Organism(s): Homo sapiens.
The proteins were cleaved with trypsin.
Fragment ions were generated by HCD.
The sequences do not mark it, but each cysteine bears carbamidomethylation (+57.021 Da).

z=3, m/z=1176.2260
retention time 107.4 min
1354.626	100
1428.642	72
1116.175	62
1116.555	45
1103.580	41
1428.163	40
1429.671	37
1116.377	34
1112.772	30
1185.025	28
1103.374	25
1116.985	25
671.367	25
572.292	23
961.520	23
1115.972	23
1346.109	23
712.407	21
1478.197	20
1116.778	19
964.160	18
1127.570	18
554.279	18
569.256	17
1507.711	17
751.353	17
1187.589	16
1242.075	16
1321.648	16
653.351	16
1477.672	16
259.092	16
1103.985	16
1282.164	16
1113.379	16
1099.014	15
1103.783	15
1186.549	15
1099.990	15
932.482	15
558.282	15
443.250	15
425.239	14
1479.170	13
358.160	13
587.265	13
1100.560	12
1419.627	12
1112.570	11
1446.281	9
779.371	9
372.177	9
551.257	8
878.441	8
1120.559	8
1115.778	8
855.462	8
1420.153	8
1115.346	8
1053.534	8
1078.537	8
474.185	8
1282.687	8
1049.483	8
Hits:
- SLIEEVFPEIGDVMCNSVNAGWNHDSTHVIR picked at isotope +1	highly likely
Formula: C152H233N43O50S2
Monoisotopic mass: 3524.6453 Da
Explained intensity: 33%
Protein: BTB/POZ domain-containing protein KCTD1 (KCTD1, Q719H9)
Residues: 162-192
Taxon: Homo sapiens
Observed mass: 3525.656 Da (M+1 peak)
Residues the ladder does not order: S1-E4, P8-I10, G11-D12, M14-A20, G21-W22, N23-D25, S26-R31
Fragment assignments: 712.407 is y6, 1078.537 is y9, 1321.648 is y11, 1049.483 is y18²⁺, 1099.014 is y19²⁺, 1185.025 is y21²⁺, 1354.626 is y24²⁺, 1428.163 is y25²⁺, 1477.672 is y26²⁺, 443.250 is b4, 572.292 is b5, 671.367 is b6, 1346.109 is y24-NH3²⁺, 1419.627 is y25-NH3²⁺, 425.239 is b4-H2O, 554.279 is b5-H2O, 653.351 is b6-H2O, 358.160 is int(EEV), 372.177 is int(IEE)